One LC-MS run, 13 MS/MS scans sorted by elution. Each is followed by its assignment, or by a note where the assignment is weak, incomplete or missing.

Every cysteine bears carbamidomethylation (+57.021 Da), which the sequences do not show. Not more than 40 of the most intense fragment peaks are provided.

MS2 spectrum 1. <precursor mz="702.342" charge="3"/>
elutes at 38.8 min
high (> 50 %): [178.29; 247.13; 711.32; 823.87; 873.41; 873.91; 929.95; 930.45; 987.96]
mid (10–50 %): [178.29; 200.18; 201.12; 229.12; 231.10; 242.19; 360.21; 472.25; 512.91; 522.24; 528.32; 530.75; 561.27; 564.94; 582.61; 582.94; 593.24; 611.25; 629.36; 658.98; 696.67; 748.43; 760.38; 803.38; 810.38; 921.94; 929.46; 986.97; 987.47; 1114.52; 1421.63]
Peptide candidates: {"VYAGN(+0.98)EHNHAAQQPQVLDI": "30%", "VYAGNEHN(+0.98)HAAQQPQVLDI": "25%", "VYAGNEHNHAAQQ(+0.98)PQVLDI": "15%", "VYAGNEHNHAAQ(+0.98)QPQVLDI": "15%"}
Same sequence; the site is what is uncertain.
Organism: Escherichia coli
Measured neutral mass: 2104.004 Da
Fragment ions under the best match:
m/z 229.12: y2-H2O
m/z 247.13: y2
m/z 360.21: y3
m/z 696.67: p-NH3+++
m/z 711.32: b13++
m/z 823.87: b15++
m/z 873.41: b16++
m/z 873.91: b16++ M+1
m/z 921.94: y17++
m/z 929.95: b17++
m/z 930.45: b17++ M+1
m/z 987.47: b18++
m/z 987.96: b18++ M+1
m/z 1421.63: b13

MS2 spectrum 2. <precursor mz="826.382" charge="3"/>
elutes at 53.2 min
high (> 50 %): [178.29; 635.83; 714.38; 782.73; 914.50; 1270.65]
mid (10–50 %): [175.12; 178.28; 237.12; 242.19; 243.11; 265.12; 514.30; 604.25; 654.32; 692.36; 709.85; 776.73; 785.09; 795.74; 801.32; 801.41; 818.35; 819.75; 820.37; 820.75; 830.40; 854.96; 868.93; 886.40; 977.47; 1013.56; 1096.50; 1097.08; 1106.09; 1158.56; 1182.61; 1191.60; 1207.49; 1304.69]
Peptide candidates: {"SNQNTCINQM(+15.99)PCVSLGE(+14.02)PVE(+14.02)R": "40%", "something else": "60%"}
Measured neutral mass: 2476.124 Da
Fragment ions:
m/z 175.12: y1
m/z 243.11: int(NQ)
m/z 514.30: y4
m/z 635.83: y11++
m/z 714.38: y6
m/z 801.32: b7-NH3
m/z 818.35: b7
m/z 820.37: p-H2O+++
m/z 830.40: y14++
m/z 914.50: y8
m/z 1013.56: y9
m/z 1207.49: b10
m/z 1270.65: y11

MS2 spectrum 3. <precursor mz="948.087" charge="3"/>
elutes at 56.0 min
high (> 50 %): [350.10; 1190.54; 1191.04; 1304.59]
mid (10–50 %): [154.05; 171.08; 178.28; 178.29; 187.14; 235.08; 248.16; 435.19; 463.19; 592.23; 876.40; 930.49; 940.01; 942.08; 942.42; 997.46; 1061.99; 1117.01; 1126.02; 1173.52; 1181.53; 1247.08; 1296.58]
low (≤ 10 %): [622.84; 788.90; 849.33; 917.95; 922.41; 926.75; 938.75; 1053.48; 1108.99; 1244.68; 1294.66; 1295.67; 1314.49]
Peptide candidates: {"SM(+15.99)DLEQECEQLRE(+14.02)ELNETNSETK": "15%", "SM(+15.99)DLEQECEQLREE(+14.02)LNETNSETK": "15%", "SM(+15.99)DLEQECEQLR(+14.02)EELNETNSETK": "5%", "something else": "65%"}
Same sequence; the site is what is uncertain.
Measured neutral mass: 2841.239 Da
Fragment ions under the best match:
m/z 171.08: b2-CH4SO
m/z 235.08: b2
m/z 248.16: y2
m/z 350.10: b3
m/z 435.19: a4
m/z 463.19: b4
m/z 592.23: b5
m/z 788.90: y13++
m/z 849.33: b7
m/z 922.41: y8
m/z 926.75: p-CH4SO+++
m/z 942.08: p-H2O+++
m/z 942.42: p-NH3+++
m/z 997.46: y16++
m/z 1053.48: y17-NH3++
m/z 1061.99: y17++
m/z 1117.01: y18-H2O++
m/z 1126.02: y18++
m/z 1181.53: y19-H2O++
m/z 1190.54: y19++
m/z 1191.04: y19++ M+1
m/z 1247.08: y20++
m/z 1304.59: y21++

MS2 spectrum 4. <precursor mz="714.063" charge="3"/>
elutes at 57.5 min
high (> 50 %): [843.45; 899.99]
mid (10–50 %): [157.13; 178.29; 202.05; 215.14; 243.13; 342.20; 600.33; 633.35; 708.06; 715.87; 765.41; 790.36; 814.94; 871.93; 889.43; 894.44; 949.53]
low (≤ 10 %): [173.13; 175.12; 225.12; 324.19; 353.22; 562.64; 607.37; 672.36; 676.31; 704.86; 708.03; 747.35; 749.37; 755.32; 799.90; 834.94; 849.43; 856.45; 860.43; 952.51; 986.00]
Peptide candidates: {"ELVLGVVSHNFRPE(+14.02)FINR": "25%", "ELVLGVVSHNFR(+14.02)PEFINR": "15%", "something else": "60%"}
Same sequence; the site is what is uncertain.
Measured neutral mass: 2139.167 Da
Fragment ions under the best match:
m/z 175.12: y1
m/z 215.14: a2
m/z 225.12: b2-H2O
m/z 243.13: b2
m/z 324.19: b3-H2O
m/z 342.20: b3
m/z 600.33: y15+++
m/z 633.35: y16+++
m/z 672.36: y10++
m/z 708.06: p-H2O+++
m/z 715.87: y11++
m/z 765.41: y12++
m/z 814.94: y13++
m/z 834.94: y14-NH3++
m/z 843.45: y14++
m/z 899.99: y15++
m/z 949.53: y16++

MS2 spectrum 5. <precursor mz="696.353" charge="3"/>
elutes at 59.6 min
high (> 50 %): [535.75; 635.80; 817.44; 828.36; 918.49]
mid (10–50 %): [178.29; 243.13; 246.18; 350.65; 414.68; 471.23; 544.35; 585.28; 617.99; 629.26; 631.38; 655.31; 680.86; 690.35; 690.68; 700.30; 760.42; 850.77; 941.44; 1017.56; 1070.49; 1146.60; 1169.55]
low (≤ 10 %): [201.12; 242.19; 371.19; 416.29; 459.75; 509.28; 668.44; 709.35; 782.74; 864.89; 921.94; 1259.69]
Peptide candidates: {"M(+15.99)QE(-18.01)EIAQLEVTGESGAGLVK": "45%", "M(+15.99)QEE(-18.01)IAQLEVTGESGAGLVK": "45%", "something else": "10%"}
Same sequence; the site is what is uncertain.
Organism: Escherichia coli
Measured neutral mass: 2086.037 Da
Fragment ions under the best match:
m/z 201.12: int(VT)
m/z 243.13: int(EI)
m/z 246.18: y2
m/z 371.19: int(QLE)
m/z 416.29: y4
m/z 459.75: y10++
m/z 509.28: y11++
m/z 544.35: y6
m/z 629.26: b5
m/z 631.38: y7
m/z 690.35: p-H2O+++
m/z 690.68: p-H2O+++ M+1
m/z 700.30: b6
m/z 760.42: y8
m/z 817.44: y9
m/z 828.36: b7
m/z 918.49: y10
m/z 941.44: b8
m/z 1017.56: y11
m/z 1070.49: b9
m/z 1146.60: y12
m/z 1169.55: b10
m/z 1259.69: y13

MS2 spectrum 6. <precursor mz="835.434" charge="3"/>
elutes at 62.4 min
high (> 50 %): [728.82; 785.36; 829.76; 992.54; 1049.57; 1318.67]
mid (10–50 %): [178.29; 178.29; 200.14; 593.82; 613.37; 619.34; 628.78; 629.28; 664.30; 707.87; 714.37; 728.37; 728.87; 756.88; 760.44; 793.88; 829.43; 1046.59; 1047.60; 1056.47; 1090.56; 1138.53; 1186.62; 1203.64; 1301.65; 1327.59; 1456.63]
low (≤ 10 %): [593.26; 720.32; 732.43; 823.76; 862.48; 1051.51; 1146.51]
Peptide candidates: {"RIETLFTNDLDHGPYISE(+14.02)TLR": "80%", "RIETLFTNDLDHGPYISETLR(+14.02)": "10%"}
Same sequence; the site is what is uncertain.
Organism: Escherichia coli
Measured neutral mass: 2503.280 Da
Fragment ions under the best match:
m/z 593.82: y10++
m/z 613.37: b5
m/z 619.34: y5
m/z 707.87: y12++
m/z 728.37: b12++
m/z 728.87: b12++ M+1
m/z 732.43: y6
m/z 756.88: b13++
m/z 760.44: b6
m/z 829.43: p-H2O+++
m/z 829.76: p-NH3+++
m/z 992.54: y8
m/z 1049.57: y9
m/z 1090.56: b9
m/z 1186.62: y10
m/z 1203.64: b10
m/z 1301.65: y11
m/z 1318.67: b11

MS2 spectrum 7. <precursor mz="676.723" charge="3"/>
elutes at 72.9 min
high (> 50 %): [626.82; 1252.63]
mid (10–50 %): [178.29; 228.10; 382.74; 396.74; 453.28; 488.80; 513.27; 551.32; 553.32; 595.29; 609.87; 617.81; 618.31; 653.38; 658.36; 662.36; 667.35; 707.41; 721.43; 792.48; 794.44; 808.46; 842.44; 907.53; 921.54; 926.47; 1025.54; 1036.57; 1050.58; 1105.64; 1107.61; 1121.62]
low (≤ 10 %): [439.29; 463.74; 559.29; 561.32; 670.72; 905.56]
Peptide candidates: none found
Measured neutral mass: 2027.147 Da

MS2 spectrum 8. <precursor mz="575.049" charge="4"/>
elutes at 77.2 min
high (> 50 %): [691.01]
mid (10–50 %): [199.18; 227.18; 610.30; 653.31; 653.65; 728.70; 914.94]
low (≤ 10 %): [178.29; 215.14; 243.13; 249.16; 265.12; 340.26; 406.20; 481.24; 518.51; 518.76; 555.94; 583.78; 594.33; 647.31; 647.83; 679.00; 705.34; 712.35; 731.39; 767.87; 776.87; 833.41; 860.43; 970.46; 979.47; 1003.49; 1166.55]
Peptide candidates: {"LLLEYLEEKYE(+14.02)EHLYE(+14.02)R": "80%", "LLLEYLEEKYEE(+14.02)HLYE(+14.02)R": "5%", "something else": "15%"}
Same sequence; the site is what is uncertain.
Organism: Schistosoma japonicum
Measured neutral mass: 2296.167 Da
Fragment ions under the best match:
m/z 199.18: a2
m/z 215.14: int(LE-CO)
m/z 227.18: b2
m/z 243.13: int(LE)
m/z 340.26: b3
m/z 406.20: int(LEY)
m/z 481.24: y3
m/z 518.51: y15++++
m/z 518.76: y15++++ M+1
m/z 555.94: y12+++
m/z 583.78: y8++
m/z 594.33: y4
m/z 610.30: y13+++
m/z 647.83: y9++
m/z 653.31: y14+++
m/z 653.65: y14+++ M+1
m/z 691.01: y15+++
m/z 712.35: y10++
m/z 728.70: y16+++
m/z 731.39: y5
m/z 767.87: y11-H2O++
m/z 776.87: y11++
m/z 833.41: y12++
m/z 860.43: y6
m/z 914.94: y13++
m/z 970.46: y14-H2O++
m/z 979.47: y14++
m/z 1003.49: y7
m/z 1166.55: y8

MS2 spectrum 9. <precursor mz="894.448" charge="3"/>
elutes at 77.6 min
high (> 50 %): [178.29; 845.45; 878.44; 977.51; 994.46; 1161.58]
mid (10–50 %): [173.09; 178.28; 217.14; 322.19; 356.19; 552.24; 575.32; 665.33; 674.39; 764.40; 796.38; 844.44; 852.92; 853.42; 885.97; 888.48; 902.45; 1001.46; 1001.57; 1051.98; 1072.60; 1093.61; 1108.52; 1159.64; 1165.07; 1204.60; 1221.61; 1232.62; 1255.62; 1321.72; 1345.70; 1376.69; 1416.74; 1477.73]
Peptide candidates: {"TAEGGAE(+14.02)HVQPITGDNIVNVLDDFR": "20%", "TAE(+14.02)GGAEHVQPITGDNIVNVLDDFR": "20%", "something else": "60%"}
Same sequence; the site is what is uncertain.
Measured neutral mass: 2680.322 Da
Fragment ions under the best match:
m/z 173.09: b2
m/z 322.19: y2
m/z 552.24: y4
m/z 665.33: y5
m/z 764.40: y6
m/z 796.38: b16++
m/z 844.44: y15++
m/z 852.92: b17++
m/z 853.42: b17++ M+1
m/z 878.44: y7
m/z 902.45: b18++
m/z 977.51: y8
m/z 994.46: b10
m/z 1204.60: b12
m/z 1376.69: y12
m/z 1477.73: y13

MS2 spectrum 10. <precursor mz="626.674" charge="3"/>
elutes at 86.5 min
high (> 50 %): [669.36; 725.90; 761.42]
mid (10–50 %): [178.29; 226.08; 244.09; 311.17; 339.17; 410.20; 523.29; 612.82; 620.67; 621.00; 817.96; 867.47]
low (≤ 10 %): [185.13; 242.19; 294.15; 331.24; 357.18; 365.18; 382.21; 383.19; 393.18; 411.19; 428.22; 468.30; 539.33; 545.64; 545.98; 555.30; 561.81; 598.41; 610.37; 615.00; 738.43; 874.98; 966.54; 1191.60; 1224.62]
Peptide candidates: {"ENLALLDE(+14.02)VEQAAHALK": "85%", "something else": "15%"}
Chemical formula: C82H136N22O28
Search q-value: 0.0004
Organism: Escherichia coli
Measured neutral mass: 1877.000 Da
Order not fixed by the main ion series: A15-K17
Fragment ions:
m/z 185.13: int(LA)
m/z 226.08: b2-H2O
m/z 242.19: y2-H2O
m/z 244.09: b2
m/z 331.24: y3
m/z 339.17: b3-H2O
m/z 357.18: b3
m/z 410.20: b4-H2O
m/z 411.19: b4-NH3
m/z 428.22: b4
m/z 468.30: y4
m/z 523.29: b5-H2O
m/z 539.33: y5
m/z 545.64: y15+++
m/z 545.98: y15+++ M+1
m/z 555.30: y10++
m/z 610.37: y6
m/z 612.82: y11++
m/z 620.67: p-H2O+++
m/z 621.00: p-NH3+++
m/z 669.36: y12++
m/z 725.90: y13++
m/z 738.43: y7
m/z 761.42: y14++
m/z 817.96: y15++
m/z 867.47: y8
m/z 874.98: y16++
m/z 966.54: y9
m/z 1224.62: y11

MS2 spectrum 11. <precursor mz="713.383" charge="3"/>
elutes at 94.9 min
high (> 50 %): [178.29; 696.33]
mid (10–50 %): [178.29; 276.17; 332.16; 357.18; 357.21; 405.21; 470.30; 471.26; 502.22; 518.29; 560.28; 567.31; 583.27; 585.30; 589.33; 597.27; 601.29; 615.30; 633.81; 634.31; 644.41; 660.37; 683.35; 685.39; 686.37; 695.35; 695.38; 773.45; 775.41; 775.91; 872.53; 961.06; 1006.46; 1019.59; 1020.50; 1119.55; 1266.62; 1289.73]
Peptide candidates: {"RGDNFISSELFVLAALESR(+14.02)": "50%", "RGDNFISSELFVLAALE(+14.02)SR": "40%"}
Same sequence; the site is what is uncertain.
Organism: Escherichia coli
Measured neutral mass: 2137.127 Da
Fragment ions under the best match:
m/z 276.17: y2
m/z 405.21: y3
m/z 518.29: y4
m/z 560.28: b10++
m/z 589.33: y5
m/z 633.81: b11++
m/z 660.37: y6
m/z 683.35: b12++
m/z 773.45: y7
m/z 775.41: b14++
m/z 775.91: b14++ M+1
m/z 872.53: y8
m/z 1006.46: b9
m/z 1019.59: y9
m/z 1119.55: b10
m/z 1266.62: b11

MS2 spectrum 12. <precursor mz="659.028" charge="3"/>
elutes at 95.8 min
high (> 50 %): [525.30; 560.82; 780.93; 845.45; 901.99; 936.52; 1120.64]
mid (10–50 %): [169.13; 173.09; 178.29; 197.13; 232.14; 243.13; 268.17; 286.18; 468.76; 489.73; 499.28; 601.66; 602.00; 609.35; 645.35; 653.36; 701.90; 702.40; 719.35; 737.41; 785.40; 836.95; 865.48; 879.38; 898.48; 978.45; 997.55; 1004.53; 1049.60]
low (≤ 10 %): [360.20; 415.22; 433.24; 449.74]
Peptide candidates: {"TAIESALTALETALKGE(+14.02)DK": "15%", "TAIESALTALE(+14.02)TALKGEDK": "15%", "TAIESALTALETALKGED(+14.02)K": "5%", "something else": "65%"}
Same sequence; the site is what is uncertain.
Measured neutral mass: 1974.062 Da
Fragment ions under the best match:
m/z 173.09: b2
m/z 268.17: b3-H2O
m/z 286.18: b3
m/z 415.22: b4
m/z 601.66: y17+++
m/z 602.00: y17+++ M+1
m/z 645.35: y12++
m/z 653.36: p-NH3+++
m/z 701.90: y13++
m/z 702.40: y13++ M+1
m/z 737.41: y14++
m/z 780.93: y15++
m/z 836.95: y16-NH3++
m/z 845.45: y16++
m/z 901.99: y17++
m/z 1004.53: y9

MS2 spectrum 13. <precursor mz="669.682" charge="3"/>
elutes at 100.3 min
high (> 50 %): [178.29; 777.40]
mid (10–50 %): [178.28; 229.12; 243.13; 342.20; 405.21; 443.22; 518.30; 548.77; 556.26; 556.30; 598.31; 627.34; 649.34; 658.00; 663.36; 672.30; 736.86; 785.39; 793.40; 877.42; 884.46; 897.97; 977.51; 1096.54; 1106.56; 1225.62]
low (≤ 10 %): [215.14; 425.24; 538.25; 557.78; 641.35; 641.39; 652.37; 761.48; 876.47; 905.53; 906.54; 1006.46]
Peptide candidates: {"IEGGEWLVETVKM(+15.99)LTER isolated at M+1": "70%", "something else": "30%"}
Measured neutral mass: 2006.024 Da (M+1 peak)
Fragment ions:
m/z 215.14: a2
m/z 243.13: b2
m/z 405.21: y3
m/z 518.30: y4
m/z 672.30: b6
m/z 785.39: b7
m/z 884.46: b8
m/z 1096.54: b10-H2O

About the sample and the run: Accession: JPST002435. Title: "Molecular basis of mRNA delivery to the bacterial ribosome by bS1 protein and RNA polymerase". Organism: Escherichia coli. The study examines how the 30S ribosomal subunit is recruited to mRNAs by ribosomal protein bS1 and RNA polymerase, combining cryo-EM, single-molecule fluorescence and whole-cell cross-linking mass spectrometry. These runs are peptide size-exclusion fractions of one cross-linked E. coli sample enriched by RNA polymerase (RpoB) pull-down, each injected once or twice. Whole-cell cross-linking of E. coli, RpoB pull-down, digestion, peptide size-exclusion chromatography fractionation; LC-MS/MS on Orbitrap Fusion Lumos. Recorded for this sample: fraction: peptide SEC fraction 8. Enzyme: trypsin. Precursors were fragmented using HCD; instrument: Orbitrap Fusion Lumos.